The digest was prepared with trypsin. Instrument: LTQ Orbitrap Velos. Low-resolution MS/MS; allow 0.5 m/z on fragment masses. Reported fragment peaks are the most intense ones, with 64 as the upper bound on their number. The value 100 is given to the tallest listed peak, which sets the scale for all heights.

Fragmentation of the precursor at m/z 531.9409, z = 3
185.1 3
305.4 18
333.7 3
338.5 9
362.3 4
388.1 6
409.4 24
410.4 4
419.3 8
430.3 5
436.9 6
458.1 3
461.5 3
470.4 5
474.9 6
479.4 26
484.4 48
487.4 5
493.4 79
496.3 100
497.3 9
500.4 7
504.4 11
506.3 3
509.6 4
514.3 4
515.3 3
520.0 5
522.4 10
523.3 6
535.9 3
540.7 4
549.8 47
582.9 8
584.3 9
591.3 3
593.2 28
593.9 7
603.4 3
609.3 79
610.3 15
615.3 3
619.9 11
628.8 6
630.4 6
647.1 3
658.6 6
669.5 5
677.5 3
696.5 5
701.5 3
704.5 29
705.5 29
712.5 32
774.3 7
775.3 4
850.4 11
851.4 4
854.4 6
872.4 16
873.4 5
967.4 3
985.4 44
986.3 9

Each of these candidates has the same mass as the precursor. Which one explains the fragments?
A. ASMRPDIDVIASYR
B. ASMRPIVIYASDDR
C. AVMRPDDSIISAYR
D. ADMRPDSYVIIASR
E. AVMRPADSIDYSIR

C; AVMRPDDSIISAYR. Ion matches (b and y): 9 for A, 0 for B, 16 for C, 3 for D and 6 for E.

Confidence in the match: 99%
Peak assignments:
- y4, 496.3
- y5, 609.3
- b9^2+, 493.4
- b9-H2O^2+, 484.4
- b10^2+, 549.8
- b9, 985.4
- y12^2+, 712.5
- y6-NH3, 705.5
- b11^2+, 593.2
- y3, 409.4
- y5^2+, 305.4
- b8, 872.4
- y5 iso1, 610.3
- b12-H2O^2+, 619.9
- y4 iso1, 497.3
- b11-H2O^2+, 584.3
- b9 iso1, 986.3
- b12^2+, 628.8
- b8 iso1, 873.4
- y3 iso1, 410.4
- y5-H2O, 591.3
- y11^2+, 647.1
- b4, 458.1